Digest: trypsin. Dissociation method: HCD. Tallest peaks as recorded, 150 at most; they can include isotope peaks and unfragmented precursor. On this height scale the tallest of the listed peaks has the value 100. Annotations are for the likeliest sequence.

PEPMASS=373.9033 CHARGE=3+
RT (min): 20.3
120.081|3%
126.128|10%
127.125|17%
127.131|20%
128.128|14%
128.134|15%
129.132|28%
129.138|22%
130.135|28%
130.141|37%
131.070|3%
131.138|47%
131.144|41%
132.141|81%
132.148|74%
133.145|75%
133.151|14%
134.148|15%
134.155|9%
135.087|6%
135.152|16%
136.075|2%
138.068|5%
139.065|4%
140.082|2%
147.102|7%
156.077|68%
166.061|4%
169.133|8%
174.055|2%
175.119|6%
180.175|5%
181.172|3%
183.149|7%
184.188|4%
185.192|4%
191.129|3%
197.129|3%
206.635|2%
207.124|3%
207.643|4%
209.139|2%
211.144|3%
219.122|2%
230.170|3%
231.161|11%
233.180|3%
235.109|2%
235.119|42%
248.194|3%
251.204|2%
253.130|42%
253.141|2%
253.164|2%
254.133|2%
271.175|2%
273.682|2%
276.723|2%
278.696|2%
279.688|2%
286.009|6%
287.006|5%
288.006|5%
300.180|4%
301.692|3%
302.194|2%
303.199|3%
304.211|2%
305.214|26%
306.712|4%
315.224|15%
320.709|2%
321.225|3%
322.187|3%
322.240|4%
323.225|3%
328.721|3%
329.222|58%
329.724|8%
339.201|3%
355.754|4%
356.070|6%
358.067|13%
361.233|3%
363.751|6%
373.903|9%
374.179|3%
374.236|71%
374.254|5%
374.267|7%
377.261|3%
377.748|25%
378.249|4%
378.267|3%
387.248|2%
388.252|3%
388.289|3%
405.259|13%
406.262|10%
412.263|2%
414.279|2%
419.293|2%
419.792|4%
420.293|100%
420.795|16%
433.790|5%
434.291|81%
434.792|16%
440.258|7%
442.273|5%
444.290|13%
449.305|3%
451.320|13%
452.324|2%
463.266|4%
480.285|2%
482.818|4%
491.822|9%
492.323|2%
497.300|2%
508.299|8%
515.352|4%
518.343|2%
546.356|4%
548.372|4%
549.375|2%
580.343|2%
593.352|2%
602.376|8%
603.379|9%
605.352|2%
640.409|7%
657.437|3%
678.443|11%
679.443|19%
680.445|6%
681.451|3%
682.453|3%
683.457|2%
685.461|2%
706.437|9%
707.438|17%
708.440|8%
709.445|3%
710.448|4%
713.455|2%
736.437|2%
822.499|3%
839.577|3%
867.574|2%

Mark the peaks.
reporter: 126.128
reporter: 127.125
reporter: 127.131
reporter: 128.128
reporter: 128.134
reporter: 129.132
reporter: 129.138
reporter: 130.135
reporter: 130.141
reporter: 131.138
reporter: 131.144
reporter: 132.141
reporter: 132.148
reporter: 133.145
reporter: 133.151
reporter: 134.148
reporter: 134.155
reporter: 135.152
y1-H2O: 138.068
y1: 156.077
b1++: 231.161
y2-H2O: 235.119
y2: 253.130
y2 iso1: 254.133
b2-NH3++: 271.175
b2++: 279.688
intact tag: 305.214
b3-NH3++: 320.709
b3++: 329.222
b3++ iso1: 329.724
parent+++: 373.903
b4++: 377.748
b4++ iso1: 378.249
b5++: 434.291
b5++ iso1: 434.792
y4: 463.266
b6++: 482.818
b3-NH3: 640.409
b3: 657.437
a5: 839.577
b5: 867.574

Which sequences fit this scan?
(tmtpro)-RPVPLPH
P(correct): 95%
Competing matches: -

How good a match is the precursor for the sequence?
The calculated m/z equals 373.9034; accordingly, the error equals -0.4 ppm.

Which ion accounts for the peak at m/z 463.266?
Identity of m/z 463.266: y4 - the last 4 residues (PLPH), charge 1+.